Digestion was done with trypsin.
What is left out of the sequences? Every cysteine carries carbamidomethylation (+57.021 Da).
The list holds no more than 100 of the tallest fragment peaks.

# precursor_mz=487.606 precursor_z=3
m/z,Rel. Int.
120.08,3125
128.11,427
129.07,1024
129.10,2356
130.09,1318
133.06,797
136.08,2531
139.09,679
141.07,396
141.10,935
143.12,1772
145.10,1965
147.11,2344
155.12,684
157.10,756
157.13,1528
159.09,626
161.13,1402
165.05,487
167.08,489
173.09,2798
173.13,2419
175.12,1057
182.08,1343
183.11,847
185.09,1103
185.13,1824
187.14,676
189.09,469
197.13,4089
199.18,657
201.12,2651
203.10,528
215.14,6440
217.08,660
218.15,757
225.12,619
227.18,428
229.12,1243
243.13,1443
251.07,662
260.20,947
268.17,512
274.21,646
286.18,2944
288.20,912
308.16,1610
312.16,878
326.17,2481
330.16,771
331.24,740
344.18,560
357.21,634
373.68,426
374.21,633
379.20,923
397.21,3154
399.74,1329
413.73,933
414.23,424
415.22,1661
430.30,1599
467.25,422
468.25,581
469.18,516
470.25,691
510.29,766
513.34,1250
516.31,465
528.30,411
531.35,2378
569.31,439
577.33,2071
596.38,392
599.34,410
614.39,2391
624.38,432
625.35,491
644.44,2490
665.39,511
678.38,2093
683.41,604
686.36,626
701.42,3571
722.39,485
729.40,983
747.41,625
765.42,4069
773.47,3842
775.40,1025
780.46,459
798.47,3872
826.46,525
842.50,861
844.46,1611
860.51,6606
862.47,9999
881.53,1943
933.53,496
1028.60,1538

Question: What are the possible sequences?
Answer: EITALAPSTM[+15.9949]K[+42.0106]IK
Chance of being right: 90%

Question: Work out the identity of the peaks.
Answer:
- 862.47: y7
- 215.14: a2
- 765.42: y6
- 798.47: y7-CH4SO
- 701.42: y6-CH4SO
- 397.21: b4-H2O
- 286.18: internal ITA
- 326.17: b3-H2O
- 614.39: y5-CH4SO
- 129.10: y1-H2O
- 147.11: y1
- 678.38: y5
- 577.33: y4
- 143.12: imm(K(ac))
- 415.22: b4
- 844.46: y7-H2O
- 430.30: y3
- 243.13: b2
- 130.09: y1-NH3
- 513.34: y4-CH4SO
- 260.20: y2
- 510.29: b5-H2O
- 357.21: internal TALA
- 374.21: y6-H2O²⁺
- 747.41: y6-H2O
- 225.12: b2-H2O
- 344.18: b3
- 268.17: internal ITA-H2O
- 467.25: y8²⁺
- 528.30: b5
- 599.34: b6

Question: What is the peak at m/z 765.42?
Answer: It is y6 at m/z 765.42: the last 6 residues (STMKIK), charge 1+.

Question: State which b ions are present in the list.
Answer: b2, b3, b4, b5 and b6.

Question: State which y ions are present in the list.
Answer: y1, y2, y3, y4, y5, y6, y7 and y8.

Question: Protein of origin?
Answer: Actin, cytoplasmic 2 (ACTG1, P63261), residues 316 to 328; it is shared, with other genes numbering 5.